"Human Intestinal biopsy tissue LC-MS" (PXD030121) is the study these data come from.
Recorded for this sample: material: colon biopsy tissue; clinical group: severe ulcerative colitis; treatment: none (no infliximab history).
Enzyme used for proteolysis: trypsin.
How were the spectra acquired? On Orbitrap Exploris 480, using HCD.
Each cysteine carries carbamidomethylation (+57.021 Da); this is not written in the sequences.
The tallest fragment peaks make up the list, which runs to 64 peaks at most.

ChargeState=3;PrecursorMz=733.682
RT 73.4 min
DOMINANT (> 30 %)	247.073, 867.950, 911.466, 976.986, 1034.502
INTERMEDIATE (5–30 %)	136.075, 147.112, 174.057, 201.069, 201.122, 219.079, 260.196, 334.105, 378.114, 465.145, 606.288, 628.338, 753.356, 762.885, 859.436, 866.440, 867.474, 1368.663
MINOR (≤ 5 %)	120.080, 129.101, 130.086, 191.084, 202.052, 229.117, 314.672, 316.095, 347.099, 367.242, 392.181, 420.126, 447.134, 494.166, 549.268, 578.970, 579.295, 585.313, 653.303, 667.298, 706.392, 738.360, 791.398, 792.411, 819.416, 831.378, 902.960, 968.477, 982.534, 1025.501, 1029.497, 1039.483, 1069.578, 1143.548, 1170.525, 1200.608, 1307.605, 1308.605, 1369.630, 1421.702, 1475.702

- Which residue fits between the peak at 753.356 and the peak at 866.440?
  The gap amounts to 113.084; the matching residue is leucine or isoleucine (L/I) at residue mass 113.084.

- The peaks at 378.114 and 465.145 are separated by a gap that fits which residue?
  Between the peaks lies a gap of 87.031, matching serine (S), for which the residue mass is 87.032.

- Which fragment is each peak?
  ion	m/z
y1 +K	147.112
y2 +L	260.196
y4 +CE	549.268
y5 +G	606.288
y6 +F	753.356
y7 +L	866.440
y8 +Y	1029.497
y9 +N	1143.548
y11 +PQ	1368.663
y12 2+ +R	762.885
y13 2+ +L	819.416
y14 2+ +P	867.950
y15 2+ +S	911.466
y16 2+ +M	976.986
y17 2+ +D	1034.502
b2 +MD	247.073
b3 +M	378.114
b4 +S	465.145
b7 +PLR	831.378
b10 +PQN	1170.525
b11 2+ +Y	667.298
y1-H2O	129.101
y1-NH3	130.086
y14-NH3 2+	859.436
y15-NH3 2+	902.960
y16-NH3 2+	968.477
y17-H2O 2+	1025.501
b4-H2O	447.134
a2	219.079
internal-DMS-H2O	316.095
internal-DMS	334.105
internal-GCE	347.099
internal-PLR	367.242
internal-FGCE	494.166
internal-PLRPQN	706.392
imm F	120.080
imm Y	136.075

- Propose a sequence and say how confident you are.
  MDMSPLRPQNYLFGCELK
Certainty: confident

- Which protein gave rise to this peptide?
  Nucleophosmin (NPM1, P06748), residues 7 to 24.

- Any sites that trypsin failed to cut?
  Missed cleavages: none.